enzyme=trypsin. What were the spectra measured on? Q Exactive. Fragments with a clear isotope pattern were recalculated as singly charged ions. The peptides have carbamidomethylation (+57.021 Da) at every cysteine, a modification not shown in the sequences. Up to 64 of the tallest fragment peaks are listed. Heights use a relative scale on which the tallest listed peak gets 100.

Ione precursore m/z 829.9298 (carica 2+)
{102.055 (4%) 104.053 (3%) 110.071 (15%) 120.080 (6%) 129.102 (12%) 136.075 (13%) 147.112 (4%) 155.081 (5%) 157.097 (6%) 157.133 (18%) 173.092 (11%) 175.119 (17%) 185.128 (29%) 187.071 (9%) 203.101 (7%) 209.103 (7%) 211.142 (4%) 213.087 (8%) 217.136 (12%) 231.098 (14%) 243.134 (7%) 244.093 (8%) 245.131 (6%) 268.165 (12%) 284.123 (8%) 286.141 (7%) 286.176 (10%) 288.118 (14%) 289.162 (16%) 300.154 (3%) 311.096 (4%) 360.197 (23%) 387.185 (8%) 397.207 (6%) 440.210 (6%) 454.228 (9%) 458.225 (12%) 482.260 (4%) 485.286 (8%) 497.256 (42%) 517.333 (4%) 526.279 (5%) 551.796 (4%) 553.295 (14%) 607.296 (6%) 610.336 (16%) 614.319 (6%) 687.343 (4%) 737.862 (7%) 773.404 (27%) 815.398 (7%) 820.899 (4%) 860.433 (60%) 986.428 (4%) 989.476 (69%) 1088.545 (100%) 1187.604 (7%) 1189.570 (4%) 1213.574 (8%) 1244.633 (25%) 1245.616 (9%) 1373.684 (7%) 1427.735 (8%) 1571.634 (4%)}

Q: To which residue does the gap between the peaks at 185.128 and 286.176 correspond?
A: With a residue mass of 101.048, threonine (T) matches the gap of 101.048.

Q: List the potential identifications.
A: IATEGVVESYIHAGGR
Confidence: firm
Not ruled out: nothing close

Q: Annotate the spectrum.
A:
1088.55,y10
989.48,y9
860.43,y8
497.26,y5
185.13,b2
773.40,y7
1244.63,y12
360.20,y4
157.13,a2
175.12,y1
289.16,y3
610.34,y6
110.07,Imm-H
231.10,internal-TE
288.12,internal-TEG
553.30,b6-H2O
136.08,Imm-Y
129.10,internal-GV-CO
268.17,b3-H2O
173.09,internal-AT
286.18,b3
454.23,b5-H2O
187.07,internal-EG
213.09,internal-TE-H2O
387.19,internal-TEGV
286.14,internal-EGV
1187.60,y11
737.86,y14++
203.10,internal-TE-CO
209.10,internal-HA
1373.68,y13
397.21,b4-H2O
157.10,internal-GV
155.08,internal-AT-H2O
687.34,y13++
102.06,Imm-E

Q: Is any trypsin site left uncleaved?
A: No missed sites.

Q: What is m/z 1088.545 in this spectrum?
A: Identity of m/z 1088.545: y10 - the last 10 residues (VESYIHAGGR), charge 1+.

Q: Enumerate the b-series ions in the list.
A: b2 and b3.